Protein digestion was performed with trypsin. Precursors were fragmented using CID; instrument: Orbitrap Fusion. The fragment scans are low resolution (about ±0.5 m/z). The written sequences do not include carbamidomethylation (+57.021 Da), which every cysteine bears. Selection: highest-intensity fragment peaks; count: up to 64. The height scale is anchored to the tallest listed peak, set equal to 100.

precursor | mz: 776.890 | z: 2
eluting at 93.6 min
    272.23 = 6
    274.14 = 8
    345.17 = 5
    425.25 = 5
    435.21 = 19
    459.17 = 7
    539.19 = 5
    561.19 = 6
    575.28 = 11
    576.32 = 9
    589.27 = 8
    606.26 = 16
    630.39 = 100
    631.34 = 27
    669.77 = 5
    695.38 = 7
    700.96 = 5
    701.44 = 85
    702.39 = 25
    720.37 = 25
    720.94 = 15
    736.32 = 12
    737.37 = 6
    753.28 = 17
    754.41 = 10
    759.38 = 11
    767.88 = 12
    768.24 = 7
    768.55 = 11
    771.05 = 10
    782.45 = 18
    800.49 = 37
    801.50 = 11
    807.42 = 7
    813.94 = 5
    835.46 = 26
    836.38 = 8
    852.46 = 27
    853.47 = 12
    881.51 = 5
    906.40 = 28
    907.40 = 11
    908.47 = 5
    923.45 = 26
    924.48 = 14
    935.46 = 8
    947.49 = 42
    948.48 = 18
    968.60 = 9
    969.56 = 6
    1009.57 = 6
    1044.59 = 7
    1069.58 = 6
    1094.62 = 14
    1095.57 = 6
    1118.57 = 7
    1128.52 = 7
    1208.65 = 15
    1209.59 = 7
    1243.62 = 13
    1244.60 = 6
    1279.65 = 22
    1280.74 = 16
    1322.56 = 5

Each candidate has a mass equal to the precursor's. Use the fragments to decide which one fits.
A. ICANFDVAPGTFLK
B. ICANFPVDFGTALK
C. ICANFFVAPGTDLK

C = ICANFFVAPGTDLK. Matching the b and y ions to the spectrum gives 10 for A, 10 for B and 15 for C.

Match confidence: near certain
Annotation:
mz,ion
274.14,b2
345.17,b3
459.17,b4
589.27,b5-NH3
606.26,b5
630.39,y6
631.34,y6 iso1
701.44,y7
702.39,y7 iso1
720.37,y13(2+)
736.32,b6-NH3
737.37,b6-NH3 iso1
753.28,b6
754.41,b6 iso1
767.88,prec-H2O(2+)
782.45,y8-H2O
800.49,y8
801.50,y8 iso1
835.46,b7-NH3
836.38,b7-NH3 iso1
852.46,b7
853.47,b7 iso1
906.40,b8-NH3
907.40,b8-NH3 iso1
923.45,b8
924.48,b8 iso1
947.49,y9
948.48,y9 iso1
1094.62,y10
1095.57,y10 iso1
1208.65,y11
1209.59,y11 iso1
1279.65,y12
1280.74,y12 iso1